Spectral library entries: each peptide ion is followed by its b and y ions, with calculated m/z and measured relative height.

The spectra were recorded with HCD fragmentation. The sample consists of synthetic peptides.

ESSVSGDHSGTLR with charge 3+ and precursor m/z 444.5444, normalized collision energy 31
465.225 100.00 y9²⁺
421.709 16.59 y8²⁺
533.304 14.40 y5
335.685 11.94 y6²⁺
514.760 11.52 y10²⁺
558.276 11.38 y11²⁺
446.272 6.17 y4
929.444 5.98 y9
175.119 5.55 y1
670.363 4.24 y6
393.199 3.85 y7²⁺
601.792 3.66 y12²⁺
842.411 2.09 y8
217.082 1.69 b2

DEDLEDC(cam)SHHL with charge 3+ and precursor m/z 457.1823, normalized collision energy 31
768.309 100.00 y6
897.352 86.72 y7
245.077 86.23 b2
269.161 66.06 y2
653.282 44.73 y5
360.104 42.80 b3
449.180 37.89 y7²⁺
493.252 35.74 y4
505.722 32.74 y8²⁺
406.220 29.61 y3
384.658 28.32 y6²⁺
563.235 25.39 y9²⁺
327.145 20.57 y5²⁺
473.188 10.97 b4
627.756 8.95 y10²⁺
132.102 8.58 y1
247.130 5.38 y4²⁺
1010.436 5.08 y8
602.230 3.64 b5

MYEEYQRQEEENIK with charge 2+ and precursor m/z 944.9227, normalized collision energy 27
815.328 100.00 b12²⁺
871.870 71.48 b13²⁺
374.240 48.44 y3
758.306 47.24 b11²⁺
147.113 44.48 y1
733.350 43.38 y11²⁺
503.282 42.02 y4
260.197 39.82 y2
1257.521 36.57 b9
797.871 33.37 y12²⁺
632.325 30.74 y5
1386.563 27.98 b10
1515.606 27.91 b11
295.111 23.06 b2
693.785 21.75 b10²⁺
668.828 20.23 y10²⁺
1629.649 19.34 b12
553.196 19.27 b4
1128.478 19.17 b8
424.154 16.39 b3
1045.527 14.38 y8
889.426 14.37 y7
879.402 14.11 y13²⁺
1000.419 13.94 b7
1742.733 12.90 b13
1173.586 10.95 y9
761.368 9.63 y6
844.318 5.07 b6
716.260 4.44 b5
629.264 3.37 b9²⁺

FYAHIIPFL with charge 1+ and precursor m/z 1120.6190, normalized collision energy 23
745.403 100.00 b6
632.319 33.08 b5
519.235 7.23 b4
989.524 5.07 b8
739.450 2.80 y6
489.307 1.95 y4

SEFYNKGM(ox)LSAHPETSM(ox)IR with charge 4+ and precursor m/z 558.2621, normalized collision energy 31
671.989 100.00 y17³⁺
217.082 71.14 b2
622.966 42.85 y16³⁺
849.413 41.92 y7
425.210 41.60 y7²⁺
731.345 41.04 y13²⁺
568.612 30.86 y15³⁺
629.316 15.75 y11²⁺
175.119 13.57 y1
852.414 12.35 y15²⁺
795.392 11.01 y14²⁺
572.774 11.00 y10²⁺
530.597 10.68 y14³⁺
493.740 9.86 y8²⁺
752.361 7.60 y6
364.150 6.23 b3
522.270 5.51 y4
702.834 5.31 y12²⁺
529.258 4.34 y9²⁺
1028.461 3.92 b18²⁺
587.266 3.17 b10²⁺

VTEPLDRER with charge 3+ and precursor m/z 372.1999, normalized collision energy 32
393.217 100.00 y6²⁺
508.262 44.34 y8²⁺
230.635 20.83 y3²⁺
175.119 16.31 y1
457.738 13.71 y7²⁺
785.426 5.47 y6
460.263 5.22 y3
304.162 5.22 y2
201.123 3.91 b2
344.690 3.67 y5²⁺
288.148 2.98 y4²⁺
688.374 1.55 y5
575.290 1.39 y4
655.330 0.43 b6

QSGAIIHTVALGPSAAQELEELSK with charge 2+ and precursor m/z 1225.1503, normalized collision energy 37
234.145 100.00 y2
344.156 89.94 b4
347.229 87.94 y3
476.271 77.64 y4
1358.680 76.61 y13
1091.621 60.45 b11
216.098 52.59 b2
605.314 52.34 y5
718.398 51.37 y6
847.441 50.63 y7
1301.658 50.24 y12
907.500 48.85 b9
707.383 47.88 b7
147.113 46.02 y1
457.241 44.43 b5
1046.536 43.70 y9
978.537 43.43 b10
975.499 37.79 y8
273.119 34.01 b3
808.431 30.86 b8
570.325 29.52 b6
1641.869 25.85 y16
1542.801 22.38 y15
737.904 19.54 b16²⁺
1471.764 18.41 y14

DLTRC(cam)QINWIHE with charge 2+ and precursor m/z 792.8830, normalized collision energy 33
285.119 100.00 y2
1001.483 36.77 b8
1187.563 27.69 b9
1300.647 24.66 b10
594.285 10.94 b9²⁺
774.356 10.79 b6
398.203 10.11 y3
887.440 9.42 b7
501.245 5.18 b8²⁺
719.356 4.81 b11²⁺
148.060 4.37 y1
229.118 4.06 b2
486.267 3.36 b4
735.370 2.67 y11²⁺
698.326 2.58 y5
387.682 2.36 b6²⁺
646.298 2.27 b5
444.224 2.25 b7²⁺
584.283 1.90 y4
1255.600 1.89 y9
330.166 1.26 b3
811.410 0.98 y6

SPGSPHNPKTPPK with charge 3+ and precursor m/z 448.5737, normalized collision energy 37
341.218 100.00 y3
244.166 41.24 y2
667.414 29.57 y6
185.092 17.53 b2
508.288 16.56 y9²⁺
442.266 16.05 y4
242.114 15.65 b3
781.457 11.43 y7
459.761 10.82 y8²⁺
580.315 9.47 y11²⁺
147.113 9.42 y1
334.211 6.19 y6²⁺
918.516 4.71 y8
171.113 4.03 y3²⁺
570.361 3.20 y5
329.146 2.40 b4
551.804 2.24 y10²⁺
282.132 2.10 b6²⁺
563.257 1.56 b6
391.232 1.42 y7²⁺
628.841 1.41 y12²⁺
1015.568 0.95 y9

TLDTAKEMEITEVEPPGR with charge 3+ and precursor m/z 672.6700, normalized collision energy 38
426.246 100.00 y4
654.357 19.92 y6
884.447 18.43 y8
555.289 15.28 y5
1019.471 13.75 b9
175.119 12.79 y1
215.139 12.66 b2
783.400 12.60 y7
329.193 12.45 y3
213.627 7.89 y4²⁺
330.166 7.01 b3
759.388 5.29 b7
890.429 5.18 b8
502.251 4.27 b5
997.531 3.41 y9
431.214 3.28 b4
510.239 3.11 b9²⁺
630.346 1.78 b6
1132.555 1.42 b10
232.140 1.41 y2
901.435 1.29 y16²⁺

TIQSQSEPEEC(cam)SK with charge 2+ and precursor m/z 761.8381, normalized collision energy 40
749.313 100.00 y6
394.175 34.55 y3
523.218 23.18 y4
965.388 21.01 y8
215.139 16.72 b2
1180.479 13.21 y10
234.145 11.80 y2
343.198 8.28 b3
652.261 8.24 y5
878.356 5.44 y7
147.113 5.37 y1
1093.447 2.87 y9
375.160 1.93 y6²⁺

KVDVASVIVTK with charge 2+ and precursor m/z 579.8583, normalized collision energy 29
931.546 100.00 y9
1030.614 49.15 y10
717.451 36.11 y7
248.160 31.91 y2
812.488 26.81 b8
816.519 21.46 y8
911.556 19.92 b9
699.404 16.50 b7
347.229 15.44 y3
228.171 13.32 b2
646.413 13.27 y6
147.113 12.28 y1
460.313 11.15 y4
343.198 11.07 b3
1012.604 8.74 b10
442.266 6.92 b4
513.303 5.31 b5
406.747 3.70 b8²⁺
506.806 3.06 b10²⁺
600.335 2.33 b6
456.282 2.29 b9²⁺

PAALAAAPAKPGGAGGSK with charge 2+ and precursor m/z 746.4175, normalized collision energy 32
926.505 100.00 y11
240.134 45.07 b3
630.321 41.43 y8
495.293 36.67 b6
997.543 34.06 y12
1068.580 33.84 y13
1139.617 27.69 y14
424.255 27.59 b5
566.330 27.12 b7
353.218 26.34 b4
169.097 11.51 b2
662.373 9.77 y16²⁺
758.416 6.40 y9
626.854 5.62 y15²⁺
1252.701 4.99 y15
570.312 4.09 y14²⁺
697.891 4.04 y17²⁺
829.453 3.92 y10
463.756 2.28 y11²⁺
499.275 2.08 y12²⁺
348.188 1.74 y4
534.793 1.64 y13²⁺
234.145 1.55 y2
533.268 1.53 y7
862.515 1.46 b10
734.420 1.43 b9
1323.738 1.41 y16
291.166 1.29 y3
663.382 1.28 b8
476.246 1.17 y6
147.113 0.62 y1
419.225 0.54 y5

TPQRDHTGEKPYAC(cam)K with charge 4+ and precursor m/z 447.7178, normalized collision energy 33
638.297 100.00 y5
319.652 62.89 y5²⁺
378.181 50.98 y3
307.143 47.36 y2
541.244 47.34 y4
562.939 45.92 y14³⁺
527.255 41.33 y9²⁺
147.113 38.99 y1
530.588 37.94 y13³⁺
476.731 27.78 y8²⁺
448.221 23.74 y7²⁺
447.215 23.62 b8²⁺
368.180 17.90 b6²⁺
418.704 14.90 b7²⁺
735.353 14.78 b6
547.919 12.67 b14³⁺
952.456 11.06 y8
598.294 10.91 b5
511.736 10.89 b9²⁺